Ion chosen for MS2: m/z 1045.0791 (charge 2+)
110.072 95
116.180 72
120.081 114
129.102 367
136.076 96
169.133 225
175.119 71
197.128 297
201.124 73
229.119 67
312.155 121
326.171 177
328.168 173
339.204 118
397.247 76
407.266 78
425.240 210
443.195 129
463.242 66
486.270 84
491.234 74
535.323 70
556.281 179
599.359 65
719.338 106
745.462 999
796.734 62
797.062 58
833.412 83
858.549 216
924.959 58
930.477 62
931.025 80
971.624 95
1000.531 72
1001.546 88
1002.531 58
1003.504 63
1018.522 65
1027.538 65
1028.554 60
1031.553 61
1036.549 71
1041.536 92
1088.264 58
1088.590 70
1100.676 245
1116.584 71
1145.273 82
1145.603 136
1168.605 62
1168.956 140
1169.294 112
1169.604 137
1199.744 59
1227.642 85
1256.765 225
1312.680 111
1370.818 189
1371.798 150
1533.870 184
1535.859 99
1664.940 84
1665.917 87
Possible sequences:
#1 IDPVMYNGVEIIPLQFLK (99%)
Modified residues: none
Chemical formula: C99H157N21O26S
From protein: Saccharopine dehydrogenase (Amuc_0148, B2ULU8)
Organism: Akkermansia muciniphila
Fragment annotation:
120.081  imm F
129.102  y1-H2O
136.076  imm Y
169.133  PV-CO internal
197.128  PV internal
201.124  a2
229.119  b2
312.155  DPV internal
326.171  b3
328.168  PVM internal
339.204  PLQ internal
397.247  a4
407.266  y3
425.240  b4
443.195  DPVM internal
486.270  PLQF internal
491.234  PVMY internal
535.323  y4
556.281  b5
599.359  PLQFL internal
719.338  b6
745.462  y6
858.549  y7
931.025  y16^2+
971.624  y8
1100.676  y9
1199.744  y10
1256.765  y11
1370.818  y12
1533.870  y13

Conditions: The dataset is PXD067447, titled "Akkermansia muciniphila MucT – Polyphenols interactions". The sample was obtained from Akkermansia muciniphila ATCC BAA-835. The sample: strain: MucT (ATCC BAA-835); material: cells; medium: basal medium; treatment: vehicle control; time: 21 h. The digesting enzyme was trypsin. Mass spectrometer: Orbitrap Exploris 480. Fragmentation method: HCD.